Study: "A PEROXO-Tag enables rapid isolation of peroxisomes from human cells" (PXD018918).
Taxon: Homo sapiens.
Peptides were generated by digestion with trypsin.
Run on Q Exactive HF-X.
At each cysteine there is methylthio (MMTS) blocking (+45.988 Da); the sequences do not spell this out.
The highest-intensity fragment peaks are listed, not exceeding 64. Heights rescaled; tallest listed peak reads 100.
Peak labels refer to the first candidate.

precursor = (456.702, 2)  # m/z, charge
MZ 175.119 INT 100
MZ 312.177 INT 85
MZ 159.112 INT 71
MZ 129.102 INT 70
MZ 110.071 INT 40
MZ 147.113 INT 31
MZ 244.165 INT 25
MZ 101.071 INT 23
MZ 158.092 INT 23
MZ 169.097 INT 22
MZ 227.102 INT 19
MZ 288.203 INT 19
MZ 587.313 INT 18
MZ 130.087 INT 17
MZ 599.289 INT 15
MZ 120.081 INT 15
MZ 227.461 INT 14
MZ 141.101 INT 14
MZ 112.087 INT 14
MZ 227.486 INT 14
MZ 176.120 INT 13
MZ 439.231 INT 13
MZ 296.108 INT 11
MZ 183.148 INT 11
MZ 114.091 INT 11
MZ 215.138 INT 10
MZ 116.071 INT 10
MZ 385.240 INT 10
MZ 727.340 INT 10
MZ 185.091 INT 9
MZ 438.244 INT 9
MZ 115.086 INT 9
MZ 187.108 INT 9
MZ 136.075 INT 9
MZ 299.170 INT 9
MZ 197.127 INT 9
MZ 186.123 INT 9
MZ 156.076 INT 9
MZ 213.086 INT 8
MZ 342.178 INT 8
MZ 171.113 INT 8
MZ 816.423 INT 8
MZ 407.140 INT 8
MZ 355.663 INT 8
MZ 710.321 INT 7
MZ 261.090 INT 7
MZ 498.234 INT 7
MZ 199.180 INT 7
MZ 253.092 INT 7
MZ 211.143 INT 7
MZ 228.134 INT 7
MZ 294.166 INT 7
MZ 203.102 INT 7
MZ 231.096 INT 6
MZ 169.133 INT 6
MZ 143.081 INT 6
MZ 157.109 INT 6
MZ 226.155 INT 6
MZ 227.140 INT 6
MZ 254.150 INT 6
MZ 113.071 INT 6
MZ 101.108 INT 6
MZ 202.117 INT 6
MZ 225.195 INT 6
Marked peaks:
147.113	y1+
296.108	y2+
129.102	y1-H2O+
130.087	y1-NH3+
407.140	y3-H2O+
211.143	b2-NH3+
342.178	b3-NH3+
599.289	b5-H2O+
101.108	a1+
Best match: KVMEECK
Estimated confidence: very likely, 85%
Other possibilities: none of these [long shot, 15%]
Monoisotopic mass: 911.3915 Da; Backbone bonds with an ion: 2 of 6; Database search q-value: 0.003; Protein match: Vesicle-associated membrane protein-associated protein B/C (VAPB, O95292); Protein positions: 168-174; Species: Homo sapiens; Measured neutral mass: 911.389 Da